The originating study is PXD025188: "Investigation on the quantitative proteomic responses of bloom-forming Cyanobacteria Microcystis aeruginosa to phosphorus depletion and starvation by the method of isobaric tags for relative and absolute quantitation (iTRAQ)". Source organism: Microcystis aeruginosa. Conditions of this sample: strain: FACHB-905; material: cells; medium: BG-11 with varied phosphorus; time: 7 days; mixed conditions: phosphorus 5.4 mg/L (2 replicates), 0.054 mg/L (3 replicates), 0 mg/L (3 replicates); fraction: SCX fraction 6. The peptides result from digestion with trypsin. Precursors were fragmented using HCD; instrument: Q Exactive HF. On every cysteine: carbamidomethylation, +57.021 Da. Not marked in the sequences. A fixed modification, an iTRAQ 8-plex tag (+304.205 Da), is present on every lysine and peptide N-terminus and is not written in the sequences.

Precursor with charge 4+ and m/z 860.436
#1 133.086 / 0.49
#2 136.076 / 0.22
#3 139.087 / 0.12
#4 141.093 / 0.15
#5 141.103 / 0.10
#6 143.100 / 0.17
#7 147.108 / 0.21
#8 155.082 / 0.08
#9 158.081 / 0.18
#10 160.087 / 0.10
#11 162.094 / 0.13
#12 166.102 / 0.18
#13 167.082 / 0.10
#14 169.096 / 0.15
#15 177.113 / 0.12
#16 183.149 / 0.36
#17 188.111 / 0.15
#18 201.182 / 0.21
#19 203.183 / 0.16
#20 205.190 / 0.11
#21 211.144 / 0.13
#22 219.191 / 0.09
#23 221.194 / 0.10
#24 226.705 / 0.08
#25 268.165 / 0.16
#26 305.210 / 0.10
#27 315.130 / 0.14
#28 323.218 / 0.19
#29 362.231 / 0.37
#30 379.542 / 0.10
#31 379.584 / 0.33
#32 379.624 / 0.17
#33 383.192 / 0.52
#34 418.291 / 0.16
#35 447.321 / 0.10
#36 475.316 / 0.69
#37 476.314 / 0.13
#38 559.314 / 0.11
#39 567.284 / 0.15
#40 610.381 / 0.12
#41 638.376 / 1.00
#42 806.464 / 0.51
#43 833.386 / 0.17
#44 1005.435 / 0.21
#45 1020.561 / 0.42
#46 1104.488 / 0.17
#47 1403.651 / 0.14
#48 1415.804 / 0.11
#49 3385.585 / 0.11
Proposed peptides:
#1 GIYPAVDPLGSTSTMLQADIVGDEHYGTAR [probable, 90%]
Theoretical neutral mass: 3437.7080 Da
Share of listed intensity explained: 58%
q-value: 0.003
Protein match: ATP synthase subunit beta (atpD, B0JFM7)
Organism: Microcystis aeruginosa
Neutral mass: 3437.715 Da
Explained peaks:
m/z 638.376: b3
m/z 475.316: b2
m/z 383.192: internal-PAVD
m/z 806.464: b5
m/z 1020.561: b7
m/z 362.231: b1
m/z 183.149: internal-PL-CO
m/z 136.076: immonium Y
m/z 1005.435: y9
m/z 833.386: y7
m/z 1104.488: y10
m/z 268.165: internal-PAV
m/z 567.284: y5
m/z 169.096: internal-PA
m/z 315.130: internal-QAD
m/z 1403.651: y13
m/z 211.144: internal-PL
m/z 610.381: a3
m/z 141.103: internal-PA-CO
m/z 447.321: a2
m/z 305.210: cleaved tag